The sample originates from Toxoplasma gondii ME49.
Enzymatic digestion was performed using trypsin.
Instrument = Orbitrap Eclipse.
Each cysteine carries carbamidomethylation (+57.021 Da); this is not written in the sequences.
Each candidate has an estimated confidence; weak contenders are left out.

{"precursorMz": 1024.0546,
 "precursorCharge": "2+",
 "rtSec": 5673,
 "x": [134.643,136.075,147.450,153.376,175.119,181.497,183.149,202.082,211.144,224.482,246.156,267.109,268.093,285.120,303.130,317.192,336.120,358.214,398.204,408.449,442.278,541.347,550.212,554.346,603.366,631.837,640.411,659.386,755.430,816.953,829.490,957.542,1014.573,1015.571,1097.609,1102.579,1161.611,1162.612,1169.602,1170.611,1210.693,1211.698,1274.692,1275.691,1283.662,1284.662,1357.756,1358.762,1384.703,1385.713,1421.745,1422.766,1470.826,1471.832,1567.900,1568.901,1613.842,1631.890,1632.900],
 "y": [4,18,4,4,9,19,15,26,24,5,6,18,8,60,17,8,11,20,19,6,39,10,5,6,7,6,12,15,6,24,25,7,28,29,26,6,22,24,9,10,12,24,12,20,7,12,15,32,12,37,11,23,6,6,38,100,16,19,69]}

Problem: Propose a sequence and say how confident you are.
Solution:
* NSTLPIFIM[+15.9949]GQGLGATIAAR 0.99

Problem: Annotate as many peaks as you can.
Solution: 285.120: b3-H2O | 1567.900: y16-CH4SO | 1015.571: y11 iso1 | 1014.573: y11 | 1097.609: y12-CH4SO | 202.082: b2 | 829.490: y9 | 1162.612: y12 iso1 | 1161.611: y12 | 358.214: internal PIF | 1631.890: y16 | 398.204: b4-H2O | 303.130: b3 | 1357.756: y14-CH4SO | 659.386: y7 | 1274.692: y13 | 1210.693: y13-CH4SO | 1421.745: y14 | 175.119: y1 | 317.192: y3 | 957.542: y10 | 755.430: y8-NH3 | 246.156: y2

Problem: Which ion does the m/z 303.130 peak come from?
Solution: Assignment for m/z 303.130: b3, i.e. the first 3 residues (NST), charge 1+.

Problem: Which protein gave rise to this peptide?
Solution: Serine aminopeptidase S33 domain-containing protein (TGME49_286580, S8F5C0), residues 193 to 212.

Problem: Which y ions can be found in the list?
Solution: y1, y2, y3, y7, y9, y10, y11, y12, y13, y14 and y16.